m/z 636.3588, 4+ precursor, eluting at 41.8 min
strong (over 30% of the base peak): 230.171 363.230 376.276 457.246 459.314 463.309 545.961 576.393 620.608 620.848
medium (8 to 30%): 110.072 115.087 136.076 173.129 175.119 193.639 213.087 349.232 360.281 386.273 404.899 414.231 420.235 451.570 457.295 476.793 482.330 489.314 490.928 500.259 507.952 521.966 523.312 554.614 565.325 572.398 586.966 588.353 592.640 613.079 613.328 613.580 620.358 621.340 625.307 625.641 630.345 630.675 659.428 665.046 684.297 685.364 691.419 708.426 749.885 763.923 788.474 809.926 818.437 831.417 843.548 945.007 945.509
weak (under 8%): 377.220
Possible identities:
1. (+229.16)-RLPELNPAERDDLASIM(+15.99)K(+229.16)	high, 90%
Elemental formula: C104[13C]8H190N28[15N]2O34S | Monoisotopic mass: 2541.3991 Da | Share of listed intensity explained: 46% | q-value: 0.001 | Source protein: Galactose-1-phosphate uridylyltransferase (Galt, Q03249) | Residues: 263-280 | Organism: Mus musculus | Precursor neutral mass: 2541.406 Da
Peak identities: 230.171 is tag ion, 459.314 is y2-64, 376.276 is y1, 620.608 is parent-64^4+ isotope, 545.961 is b12^3+, 363.230 is b4^2+, 476.793 is b6^2+, 620.358 is parent-64^4+, 482.330 is b2-17, 818.437 is b12^2+, 945.509 is b15-17^2+, 193.639 is b1^2+, 809.926 is b12-17^2+, 708.426 is b4-17, 843.548 is y6-64, 659.428 is y4-64, 945.007 is b15-18^2+, 572.398 is y3-64, 684.297 is PAERDD internal, 523.312 is y2, 386.273 is b1

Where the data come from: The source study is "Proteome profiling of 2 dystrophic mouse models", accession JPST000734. Taxon: Mus musculus. Conditions of this sample: strain: C57BL/6 background; material: tibialis anterior muscle; health: mixed: healthy and Duchenne muscular dystrophy models; time: 80 weeks of age; multiplexed genotypes: wild type, mdx, mdx52 (3 mice each); fraction: IEF fraction 69. Proteolysis was carried out with trypsin. The fragmentation method was HCD, and the measurements were made on Q Exactive.